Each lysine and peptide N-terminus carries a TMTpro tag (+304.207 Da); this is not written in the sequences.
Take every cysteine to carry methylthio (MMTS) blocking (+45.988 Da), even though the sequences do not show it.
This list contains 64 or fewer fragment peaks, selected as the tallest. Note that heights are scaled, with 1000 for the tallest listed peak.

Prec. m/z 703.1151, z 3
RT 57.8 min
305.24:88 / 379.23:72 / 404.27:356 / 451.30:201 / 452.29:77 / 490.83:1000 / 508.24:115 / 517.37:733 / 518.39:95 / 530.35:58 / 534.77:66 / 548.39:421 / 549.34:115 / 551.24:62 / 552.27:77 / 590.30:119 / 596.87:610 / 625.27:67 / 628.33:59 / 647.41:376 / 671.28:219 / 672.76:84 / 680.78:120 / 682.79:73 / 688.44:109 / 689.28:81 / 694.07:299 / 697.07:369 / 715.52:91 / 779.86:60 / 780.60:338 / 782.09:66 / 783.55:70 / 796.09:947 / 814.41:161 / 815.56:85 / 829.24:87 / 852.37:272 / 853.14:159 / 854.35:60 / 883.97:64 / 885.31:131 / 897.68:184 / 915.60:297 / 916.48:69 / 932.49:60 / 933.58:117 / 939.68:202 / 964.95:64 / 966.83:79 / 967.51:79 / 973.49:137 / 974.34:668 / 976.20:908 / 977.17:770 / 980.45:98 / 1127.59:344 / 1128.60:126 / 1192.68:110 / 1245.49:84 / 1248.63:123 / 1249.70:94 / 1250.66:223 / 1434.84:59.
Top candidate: VIPTVTPDKPK (prob. 99%)
Theoretical neutral mass: 2106.3234 Da
Share of listed intensity explained: 51%
From protein: Zinc finger protein 318 (ZNF318, Q5VUA4)
Taxon: Homo sapiens
Marked peaks: 404.27 -> b1 | 451.30 -> y1 | 452.29 -> y1 M+1 | 490.83 -> y3²⁺ | 517.37 -> b2 | 518.39 -> b2 M+1 | 530.35 -> y2-H2O | 548.39 -> y2 | 549.34 -> y2 M+1 | 596.87 -> y5²⁺ | 647.41 -> y6²⁺ | 715.52 -> b4 | 780.60 -> b9²⁺ | 796.09 -> y9²⁺ | 814.41 -> b5 | 815.56 -> b5 M+1 | 829.24 -> b10²⁺ | 852.37 -> y10²⁺ | 915.60 -> b6 | 916.48 -> b6 M+1 | 1127.59 -> b8 | 1128.60 -> b8 M+1 | 1192.68 -> y5

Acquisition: Biological source: Homo sapiens. Sample conditions: strain: neuroblastoma cell line expressing inducible ALK-BirA*; material: cells; extract: streptavidin pull-down of biotinylated proteins. Proteolysis was carried out with trypsin. Acquired on Orbitrap Fusion Lumos with CID. Fragment m/z values are accurate only to about 0.5.